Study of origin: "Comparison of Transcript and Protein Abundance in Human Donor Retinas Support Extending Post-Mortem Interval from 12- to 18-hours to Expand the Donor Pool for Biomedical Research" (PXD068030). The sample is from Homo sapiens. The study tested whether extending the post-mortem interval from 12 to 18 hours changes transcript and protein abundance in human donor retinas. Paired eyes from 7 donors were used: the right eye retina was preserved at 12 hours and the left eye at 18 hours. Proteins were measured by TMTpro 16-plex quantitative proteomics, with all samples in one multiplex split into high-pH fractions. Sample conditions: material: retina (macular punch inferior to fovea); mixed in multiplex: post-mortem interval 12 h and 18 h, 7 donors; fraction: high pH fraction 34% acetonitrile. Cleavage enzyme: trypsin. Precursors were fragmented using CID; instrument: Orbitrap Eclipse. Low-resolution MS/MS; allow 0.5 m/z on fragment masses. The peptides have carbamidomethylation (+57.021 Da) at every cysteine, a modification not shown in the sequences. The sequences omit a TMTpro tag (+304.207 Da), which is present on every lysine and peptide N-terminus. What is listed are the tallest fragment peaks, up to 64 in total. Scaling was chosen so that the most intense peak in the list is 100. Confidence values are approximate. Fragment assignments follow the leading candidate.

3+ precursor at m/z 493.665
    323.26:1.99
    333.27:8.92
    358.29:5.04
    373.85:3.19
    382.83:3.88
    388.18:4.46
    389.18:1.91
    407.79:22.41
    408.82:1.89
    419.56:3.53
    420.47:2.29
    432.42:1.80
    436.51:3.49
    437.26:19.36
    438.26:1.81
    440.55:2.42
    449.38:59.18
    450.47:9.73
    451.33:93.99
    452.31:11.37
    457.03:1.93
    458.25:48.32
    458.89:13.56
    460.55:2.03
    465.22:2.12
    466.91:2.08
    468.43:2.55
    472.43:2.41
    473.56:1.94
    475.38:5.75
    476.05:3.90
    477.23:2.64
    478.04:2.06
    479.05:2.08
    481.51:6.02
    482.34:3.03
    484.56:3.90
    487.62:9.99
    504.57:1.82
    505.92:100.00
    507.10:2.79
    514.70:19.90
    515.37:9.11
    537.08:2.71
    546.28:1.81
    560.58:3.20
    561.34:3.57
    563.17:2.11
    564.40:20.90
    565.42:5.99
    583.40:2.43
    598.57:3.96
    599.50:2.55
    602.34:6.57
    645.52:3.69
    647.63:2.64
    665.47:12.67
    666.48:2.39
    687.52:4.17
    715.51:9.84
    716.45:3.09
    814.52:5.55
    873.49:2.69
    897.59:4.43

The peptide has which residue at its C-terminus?
K (lysine).

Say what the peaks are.
333.27 [y3++], 382.83 [y4++], 407.79 [b5++], 449.38 [b6-H2O++], 451.33 [y1], 452.31 [y1 isotope], 458.25 [b6++], 475.38 [a2], 487.62 [precursor-H2O+++], 505.92 [b7-H2O++], 514.70 [b7++], 564.40 [y2], 565.42 [y2 isotope], 602.34 [b3], 665.47 [y3], 666.48 [y3 isotope], 715.51 [b4], 716.45 [b4 isotope], 814.52 [b5], 897.59 [b6-H2O]

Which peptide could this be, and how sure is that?
- TPVIVTLK [99%]